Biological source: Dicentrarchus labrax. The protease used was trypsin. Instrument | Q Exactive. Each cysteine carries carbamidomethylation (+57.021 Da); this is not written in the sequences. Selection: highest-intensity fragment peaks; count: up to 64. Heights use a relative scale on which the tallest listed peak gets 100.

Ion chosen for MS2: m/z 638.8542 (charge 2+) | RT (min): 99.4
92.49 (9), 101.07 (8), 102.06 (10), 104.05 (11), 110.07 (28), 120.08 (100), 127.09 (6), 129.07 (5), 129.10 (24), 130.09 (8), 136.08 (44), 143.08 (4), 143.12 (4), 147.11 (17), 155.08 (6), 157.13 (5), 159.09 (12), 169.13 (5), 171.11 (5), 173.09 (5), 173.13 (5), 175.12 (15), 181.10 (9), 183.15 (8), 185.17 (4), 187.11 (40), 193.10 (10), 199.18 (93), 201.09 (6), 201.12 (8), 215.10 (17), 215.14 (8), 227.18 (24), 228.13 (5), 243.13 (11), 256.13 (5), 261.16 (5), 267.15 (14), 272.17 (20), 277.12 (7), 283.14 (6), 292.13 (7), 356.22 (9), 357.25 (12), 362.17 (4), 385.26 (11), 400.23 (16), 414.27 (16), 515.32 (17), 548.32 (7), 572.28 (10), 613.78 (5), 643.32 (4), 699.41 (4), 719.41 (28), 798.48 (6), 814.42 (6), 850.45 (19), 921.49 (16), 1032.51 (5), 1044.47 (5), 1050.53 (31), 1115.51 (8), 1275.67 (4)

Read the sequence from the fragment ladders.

The precursor's neutral mass is 1275.694 Da, given m/z 638.8542 and charge 2+.

y ions read from the C-terminal end; the starting point is water plus a proton (19.018):
y1 147.11: +128.09 = K
y3 357.25: +210.14 = a gap (could be L/I + P, in either order)
y4 414.27: +57.02 = G
y5 515.32: +101.05 = T
y7 719.41: +204.09 = a gap (could be F + G, in either order)
y8 850.45: +131.04 = M
y9 921.49: +71.04 = A
y10 1050.53: +129.04 = E
What is left from the last y ion to MH+: 226.17 = perhaps L/I + L/I

Reading the b ions from the N-terminus, with a proton (1.007) as the start:
b2 227.18: +226.17 = perhaps L/I + L/I
b3 356.22: +129.04 = E

The steps fix <gap 226.17>EAM<gap 204.09>TG<gap 210.14>K, where a mass stands for residues that they leave open.

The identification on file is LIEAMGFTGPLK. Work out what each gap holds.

- LI: calculated 226.168, observed 226.17
- GF: calculated 204.090, observed 204.09
- PL: calculated 210.137, observed 210.14
Total: 1275.690 Da calculated, 1275.694 Da from the precursor.

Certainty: 0.99
Identified fragments: 102.06 imm E, 104.05 imm M, 120.08 imm F, 127.09 internal-GP-28, 129.10 y1-18, 130.09 y1-17, 147.11 y1, 155.08 internal-GP, 173.09 internal-EA-28, 199.18 a2, 201.09 internal-EA, 215.14 internal-IE-28, 227.18 b2, 243.13 internal-IE, 256.13 internal-TGP, 356.22 b3, 357.25 y3, 414.27 y4, 515.32 y5, 719.41 y7, 850.45 y8, 921.49 y9, 1032.51 y10-18, 1050.53 y10